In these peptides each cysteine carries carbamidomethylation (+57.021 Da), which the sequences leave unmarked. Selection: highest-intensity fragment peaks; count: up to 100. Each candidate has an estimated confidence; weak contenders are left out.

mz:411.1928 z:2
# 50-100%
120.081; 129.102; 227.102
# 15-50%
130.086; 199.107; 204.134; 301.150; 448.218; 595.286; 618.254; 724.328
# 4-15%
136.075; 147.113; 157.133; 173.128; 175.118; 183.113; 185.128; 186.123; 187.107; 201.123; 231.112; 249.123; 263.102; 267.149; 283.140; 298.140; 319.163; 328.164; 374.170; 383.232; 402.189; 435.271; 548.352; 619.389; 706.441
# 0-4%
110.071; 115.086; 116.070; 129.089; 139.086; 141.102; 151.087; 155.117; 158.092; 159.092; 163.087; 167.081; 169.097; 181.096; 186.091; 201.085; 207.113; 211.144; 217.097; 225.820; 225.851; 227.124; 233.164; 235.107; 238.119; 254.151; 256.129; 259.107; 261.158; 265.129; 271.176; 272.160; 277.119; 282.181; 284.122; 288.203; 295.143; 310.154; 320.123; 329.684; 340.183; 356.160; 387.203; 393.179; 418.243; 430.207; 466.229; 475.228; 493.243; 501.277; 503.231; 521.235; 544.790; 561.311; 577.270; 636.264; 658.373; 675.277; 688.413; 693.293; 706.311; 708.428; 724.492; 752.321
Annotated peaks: y1 (147.113), y2 (204.134), y3 (319.163), y6 (636.264), y7 (693.293), b2 (186.123), b5 (503.231), b6 (618.254), b7 (675.277), y1-H2O (129.102), y1-NH3 (130.086), y2-NH3 (187.107), y3-H2O (301.150), b2-NH3 (169.097), precursor-H2O 2+ (402.189)
Assignment: KGGMEDGK, high
Formula: C32H56N10O13S | Calculated mass: 820.3749 Da | Matched intensity: 28% | Species: Homo sapiens | Neutral mass: 820.371 Da | Stretches of unproven order: G3-E5

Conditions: Taxon: Homo sapiens. Peptides were generated by digestion with trypsin. Recorded with HCD fragmentation (instrument: Q Exactive).